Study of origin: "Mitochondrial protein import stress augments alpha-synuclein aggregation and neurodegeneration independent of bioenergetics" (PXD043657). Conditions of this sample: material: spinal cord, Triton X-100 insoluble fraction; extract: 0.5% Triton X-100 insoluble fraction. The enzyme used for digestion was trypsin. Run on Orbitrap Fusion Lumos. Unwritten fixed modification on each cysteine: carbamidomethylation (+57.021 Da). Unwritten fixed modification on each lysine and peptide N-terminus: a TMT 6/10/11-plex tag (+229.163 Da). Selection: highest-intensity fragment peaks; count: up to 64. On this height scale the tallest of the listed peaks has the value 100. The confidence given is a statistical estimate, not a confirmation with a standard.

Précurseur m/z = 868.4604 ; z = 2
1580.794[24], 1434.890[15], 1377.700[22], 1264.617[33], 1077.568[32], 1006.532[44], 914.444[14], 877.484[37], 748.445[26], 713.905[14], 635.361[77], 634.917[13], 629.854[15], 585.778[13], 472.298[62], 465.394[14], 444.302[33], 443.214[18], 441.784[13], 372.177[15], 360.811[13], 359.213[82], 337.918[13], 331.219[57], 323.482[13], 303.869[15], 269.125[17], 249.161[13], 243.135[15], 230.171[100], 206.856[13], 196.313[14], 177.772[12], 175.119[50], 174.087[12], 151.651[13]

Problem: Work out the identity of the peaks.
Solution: y1 +R at 175.119 | y10 at 1264.617 | y11 +L at 1377.700 | b1 +E at 359.213 | b2 +L at 472.298 | b3 +Y at 635.361 | b4 +I at 748.445 | b5 +E at 877.484 | b6 +E at 1006.532 | b7 +A at 1077.568 | a1 at 331.219 | a2 at 444.302 | internal IE at 243.135 | internal IEE at 372.177 | internal IEEA at 443.214 | whole tag at 230.171

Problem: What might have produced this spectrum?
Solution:
  ELYIEEALQNER: confident, 99%

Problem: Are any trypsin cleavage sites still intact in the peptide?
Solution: Missed cleavages: none.

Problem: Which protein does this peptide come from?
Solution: Ethylmalonyl-CoA decarboxylase (Echdc1, Q9D9V3), residues 287 to 298.

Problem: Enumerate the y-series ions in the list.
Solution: y1, y10 and y11.